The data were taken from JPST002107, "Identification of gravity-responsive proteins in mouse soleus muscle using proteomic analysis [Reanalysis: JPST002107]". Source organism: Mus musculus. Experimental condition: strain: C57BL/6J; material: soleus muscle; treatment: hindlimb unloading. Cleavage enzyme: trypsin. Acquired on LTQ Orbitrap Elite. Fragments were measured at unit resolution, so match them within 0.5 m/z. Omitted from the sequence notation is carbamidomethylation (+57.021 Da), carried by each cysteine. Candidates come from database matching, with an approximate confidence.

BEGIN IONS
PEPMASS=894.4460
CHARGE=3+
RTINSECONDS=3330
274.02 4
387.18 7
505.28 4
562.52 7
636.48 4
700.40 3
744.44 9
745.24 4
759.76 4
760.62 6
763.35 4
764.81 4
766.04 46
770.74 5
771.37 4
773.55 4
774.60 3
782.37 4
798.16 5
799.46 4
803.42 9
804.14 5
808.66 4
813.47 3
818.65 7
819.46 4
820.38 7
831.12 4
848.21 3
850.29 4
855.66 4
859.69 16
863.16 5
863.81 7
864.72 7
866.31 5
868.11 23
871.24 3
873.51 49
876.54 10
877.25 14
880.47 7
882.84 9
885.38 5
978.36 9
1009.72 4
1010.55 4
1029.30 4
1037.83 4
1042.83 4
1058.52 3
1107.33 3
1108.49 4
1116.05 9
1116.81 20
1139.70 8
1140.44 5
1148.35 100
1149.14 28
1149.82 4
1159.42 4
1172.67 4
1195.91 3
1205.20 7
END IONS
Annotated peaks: y5 700.40, y6 799.46, y8 1009.72, y17++ 978.36, y20++ 1148.35, y20+++ 766.04, y21+++ 803.42, b2 274.02, b3 387.18, b10 1140.44, b16++ 885.38, y6-NH3 782.37, b16-H2O++ 876.54
Interpretation: CIIPNETKSPGVM[Oxidation]DNPLVM[Oxidation]HQLR
Certainty: 98%
Mods: oxidation on M13 and oxidation on M19; Molecular formula: C113H189N33O36S3; Explained intensity: 36%; Backbone bonds with an ion: 8 of 22; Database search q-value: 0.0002; Residues whose order the peaks leave open: C1-I2, P4-E6, T7-P10, G11-N15, M19-R23